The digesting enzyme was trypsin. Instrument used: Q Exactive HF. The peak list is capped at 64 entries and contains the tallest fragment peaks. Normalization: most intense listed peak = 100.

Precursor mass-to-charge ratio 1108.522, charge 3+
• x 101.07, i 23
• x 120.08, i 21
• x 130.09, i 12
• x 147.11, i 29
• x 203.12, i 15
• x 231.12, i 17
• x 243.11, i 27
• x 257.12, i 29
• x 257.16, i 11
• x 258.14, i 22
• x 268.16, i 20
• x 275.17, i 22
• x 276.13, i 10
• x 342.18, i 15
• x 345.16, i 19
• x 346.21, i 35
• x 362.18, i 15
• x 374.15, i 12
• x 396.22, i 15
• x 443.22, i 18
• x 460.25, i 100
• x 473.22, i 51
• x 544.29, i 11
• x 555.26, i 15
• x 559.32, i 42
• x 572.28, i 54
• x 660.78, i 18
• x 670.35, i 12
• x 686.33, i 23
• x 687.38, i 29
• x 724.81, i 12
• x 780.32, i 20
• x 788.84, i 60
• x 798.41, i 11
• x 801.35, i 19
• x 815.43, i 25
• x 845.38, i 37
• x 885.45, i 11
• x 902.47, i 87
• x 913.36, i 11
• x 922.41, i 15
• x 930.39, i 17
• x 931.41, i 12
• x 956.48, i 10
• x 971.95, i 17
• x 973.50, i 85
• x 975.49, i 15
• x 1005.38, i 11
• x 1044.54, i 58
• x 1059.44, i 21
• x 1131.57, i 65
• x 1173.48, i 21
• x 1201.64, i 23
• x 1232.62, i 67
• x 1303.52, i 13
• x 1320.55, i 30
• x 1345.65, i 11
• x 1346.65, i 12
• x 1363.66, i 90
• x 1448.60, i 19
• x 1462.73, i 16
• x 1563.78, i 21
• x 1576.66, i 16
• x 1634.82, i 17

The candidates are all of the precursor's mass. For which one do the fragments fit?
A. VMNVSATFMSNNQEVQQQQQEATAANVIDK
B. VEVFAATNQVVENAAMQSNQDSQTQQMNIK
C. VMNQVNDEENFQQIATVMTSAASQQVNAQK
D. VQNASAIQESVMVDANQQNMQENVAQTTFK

Best fit: C
Series b and y, matched ions: 3 for A, 1 for B, 28 for C and 2 for D.

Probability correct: 0.99
Fragment assignments: [(460.25, "y4"), (1363.66, "y13"), (902.47, "y8"), (973.50, "y9"), (1232.62, "y12"), (1131.57, "y11"), (1044.54, "y10"), (572.28, "b5"), (473.22, "b4"), (559.32, "y5"), (346.21, "y3"), (1320.55, "b11"), (147.11, "y1"), (687.38, "y6"), (257.12, "int. QQ"), (243.11, "int. NQ"), (815.43, "y7"), (101.07, "imm. Q"), (686.33, "b6"), (258.14, "y2-NH3"), (275.17, "y2"), (1563.78, "y15"), (120.08, "imm. F"), (1173.48, "b10"), (1059.44, "b9"), (1448.60, "b12"), (345.16, "b3"), (801.35, "b7"), (443.22, "y4-NH3"), (231.12, "b2"), (930.39, "b8"), (1634.82, "y16"), (1576.66, "b13"), (1462.73, "y14"), (203.12, "a2"), (555.26, "b5-NH3"), (342.18, "int. NQV"), (1303.52, "b11-NH3"), (670.35, "y6-NH3"), (130.09, "y1-NH3"), (1346.65, "y13-H2O M+1"), (374.15, "int. MNQ"), (885.45, "y8-NH3"), (913.36, "b8-NH3"), (798.41, "y7-NH3"), (1345.65, "y13-H2O"), (257.16, "y2-H2O"), (544.29, "a5"), (956.48, "y9-NH3"), (276.13, "int. FQ")]